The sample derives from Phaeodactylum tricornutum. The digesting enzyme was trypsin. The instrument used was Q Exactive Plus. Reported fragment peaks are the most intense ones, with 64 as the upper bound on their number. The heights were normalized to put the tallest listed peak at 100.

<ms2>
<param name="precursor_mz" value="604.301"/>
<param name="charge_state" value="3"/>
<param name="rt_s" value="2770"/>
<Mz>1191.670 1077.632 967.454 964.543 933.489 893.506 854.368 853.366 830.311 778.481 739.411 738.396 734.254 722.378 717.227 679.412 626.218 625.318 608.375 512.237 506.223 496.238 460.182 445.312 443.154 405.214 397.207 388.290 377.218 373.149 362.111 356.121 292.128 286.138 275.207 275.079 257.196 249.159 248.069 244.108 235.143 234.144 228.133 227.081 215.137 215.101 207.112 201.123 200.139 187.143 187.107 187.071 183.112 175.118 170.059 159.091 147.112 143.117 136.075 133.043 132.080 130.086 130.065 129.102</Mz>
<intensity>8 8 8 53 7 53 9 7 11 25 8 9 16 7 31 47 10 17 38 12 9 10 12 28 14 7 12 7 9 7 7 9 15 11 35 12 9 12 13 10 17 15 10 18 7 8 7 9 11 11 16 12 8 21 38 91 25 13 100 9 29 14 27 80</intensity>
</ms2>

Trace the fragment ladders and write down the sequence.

The precursor's neutral mass is 1809.881 Da, given m/z 604.301 and charge 3+.

y series, C-terminal end first, starting from the mass of water plus a proton (19.018):
y1 147.112: +128.094 = K
y2 275.207: +128.095 = K
y3 388.290: +113.083 = L/I
y4 445.312: +57.022 = G
y5 608.375: +163.063 = Y
y6 679.412: +71.037 = A
y7 778.481: +99.069 = V
y8 893.506: +115.025 = D
y9 964.543: +71.037 = A
y10 1077.632: +113.089 = L/I
y11 1191.670: +114.038 = N
Remaining mass between the last y ion and MH+: 619.22 = residues not identified by this step

b series, read from the N-terminus, starting from a proton (1.007):
b2 244.108: +243.101 = a gap that could be D + Q, or E + N, or G + W
b3 373.149: +129.041 = E
b4 460.182: +87.033 = S
b6 734.254: +274.072 = a gap that could be C(+57.02) + N

Across the two ladders, b 460.182 to the complement of y 1191.670: 160.04 = C(+57.02)

Combined: <gap 243.101>ESC(cam)NLADVAYGLKK. These steps give only the mass of each gap. Any L could be I.

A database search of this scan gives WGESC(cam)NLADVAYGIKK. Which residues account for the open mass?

243.101 Da is WG, whose residues add up to 243.101.
Its calculated mass is 1809.872 Da, and the precursor gives 1809.881.

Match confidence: 0.99
Ion assignments: 147.112 -> y1+, 275.207 -> y2+, 388.290 -> y3+, 445.312 -> y4+, 608.375 -> y5+, 679.412 -> y6+, 778.481 -> y7+, 893.506 -> y8+, 964.543 -> y9+, 1077.632 -> y10+, 1191.670 -> y11+, 244.108 -> b2+, 373.149 -> b3+, 460.182 -> b4+, 734.254 -> b6+, 129.102 -> y1-H2O+, 130.086 -> y1-NH3+, 257.196 -> y2-H2O+, 717.227 -> b6-NH3+, 830.311 -> b7-NH3+, 187.071 -> int GE, 187.107 -> int DV-CO, 200.139 -> int NL-CO, 215.101 -> int DV, 228.133 -> int NL, 248.069 -> int SC(cam), 275.079 -> int C(cam)N, 286.138 -> int ADV, 292.128 -> int AYG, 362.111 -> int SC(cam)N, 405.214 -> int AYGI, 133.043 -> imm(C(cam)), 136.075 -> imm(Y), 159.091 -> imm(W)